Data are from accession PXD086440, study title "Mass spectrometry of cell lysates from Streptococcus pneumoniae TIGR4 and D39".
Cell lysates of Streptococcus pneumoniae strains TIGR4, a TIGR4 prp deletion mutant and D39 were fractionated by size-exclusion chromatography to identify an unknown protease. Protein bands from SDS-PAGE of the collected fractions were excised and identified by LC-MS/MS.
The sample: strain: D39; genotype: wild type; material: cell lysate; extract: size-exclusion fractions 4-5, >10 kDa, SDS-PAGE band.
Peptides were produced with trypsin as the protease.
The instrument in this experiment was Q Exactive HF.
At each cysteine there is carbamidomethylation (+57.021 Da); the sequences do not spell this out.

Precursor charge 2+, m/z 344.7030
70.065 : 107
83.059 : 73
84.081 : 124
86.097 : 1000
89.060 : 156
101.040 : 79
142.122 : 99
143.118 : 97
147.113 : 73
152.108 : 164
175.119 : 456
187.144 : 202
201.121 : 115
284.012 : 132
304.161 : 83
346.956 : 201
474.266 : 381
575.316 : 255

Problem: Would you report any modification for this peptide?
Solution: Negative.

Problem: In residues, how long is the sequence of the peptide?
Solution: Residue count: 7.

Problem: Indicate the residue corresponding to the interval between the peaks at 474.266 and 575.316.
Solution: The two peaks differ by 101.050; this matches threonine (T), residue mass 101.048.

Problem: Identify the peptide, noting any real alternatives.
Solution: ITGVGNK (90%)

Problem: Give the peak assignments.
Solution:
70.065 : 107 [unknown]
83.059 : 73 [unknown]
84.081 : 124 [immonium K-NH3]
86.097 : 1000 [immonium L/I]
89.060 : 156 [unknown]
101.040 : 79 [unknown]
142.122 : 99 [unknown]
143.118 : 97 [unknown]
147.113 : 73 [y1]
152.108 : 164 [unknown]
175.119 : 456 [unknown]
187.144 : 202 [a2]
201.121 : 115 [unknown]
284.012 : 132 [unknown]
304.161 : 83 [unknown]
346.956 : 201 [unknown]
474.266 : 381 [y5]
575.316 : 255 [y6]

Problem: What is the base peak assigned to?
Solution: Peak at m/z 86.097, assigned immonium L/I: the immonium ion of leucine or isoleucine.

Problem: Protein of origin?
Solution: Zinc metalloprotease B (zmpB, A0A1M4NJ66, Streptococcus pneumoniae), residues 1035 to 1041.

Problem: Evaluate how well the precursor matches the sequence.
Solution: That is an error of -0.1 ppm, since the calculated m/z is 344.7030.